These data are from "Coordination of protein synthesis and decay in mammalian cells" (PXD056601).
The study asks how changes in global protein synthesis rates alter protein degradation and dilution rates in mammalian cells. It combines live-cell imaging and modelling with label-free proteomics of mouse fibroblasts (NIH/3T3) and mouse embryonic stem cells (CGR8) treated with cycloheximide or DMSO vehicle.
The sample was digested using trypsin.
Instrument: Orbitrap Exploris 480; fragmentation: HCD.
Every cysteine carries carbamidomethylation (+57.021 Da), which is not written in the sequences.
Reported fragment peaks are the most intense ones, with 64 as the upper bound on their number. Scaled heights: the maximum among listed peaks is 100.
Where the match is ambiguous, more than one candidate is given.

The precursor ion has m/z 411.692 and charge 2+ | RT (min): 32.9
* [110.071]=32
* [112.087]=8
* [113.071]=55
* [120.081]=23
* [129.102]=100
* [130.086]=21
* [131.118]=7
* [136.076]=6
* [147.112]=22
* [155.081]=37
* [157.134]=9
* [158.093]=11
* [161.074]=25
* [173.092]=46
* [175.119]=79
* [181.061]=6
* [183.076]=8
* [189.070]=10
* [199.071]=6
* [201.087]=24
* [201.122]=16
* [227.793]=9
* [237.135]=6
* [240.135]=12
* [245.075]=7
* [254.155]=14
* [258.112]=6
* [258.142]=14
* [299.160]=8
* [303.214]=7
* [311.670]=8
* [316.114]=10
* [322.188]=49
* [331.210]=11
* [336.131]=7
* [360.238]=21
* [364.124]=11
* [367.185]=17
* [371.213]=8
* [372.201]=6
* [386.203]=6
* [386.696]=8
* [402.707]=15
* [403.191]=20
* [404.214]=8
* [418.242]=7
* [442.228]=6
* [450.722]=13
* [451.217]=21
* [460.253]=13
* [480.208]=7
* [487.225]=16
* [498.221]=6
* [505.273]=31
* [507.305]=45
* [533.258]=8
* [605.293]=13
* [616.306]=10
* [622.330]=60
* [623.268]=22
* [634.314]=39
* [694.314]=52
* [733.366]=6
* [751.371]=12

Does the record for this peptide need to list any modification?
No, none to report.

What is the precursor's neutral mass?
Neutral mass: 821.369 Da; formula: (m/z − 1.00728) × 2.

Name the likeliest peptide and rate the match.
{"GMESTAAR": "very strong, 98%"}

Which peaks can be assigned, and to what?
175.119: y1
418.242: y4
505.273: y5
634.314: y6
189.070: b2
158.093: y1-NH3
616.306: y6-H2O
161.074: a2
112.087: imm(R-NH3)

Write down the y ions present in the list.
y1, y4, y5 and y6.

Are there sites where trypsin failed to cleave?
Missed cleavages: none.

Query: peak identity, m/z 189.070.
m/z 189.070, ion b2, the first 2 residues (GM), charge 1+.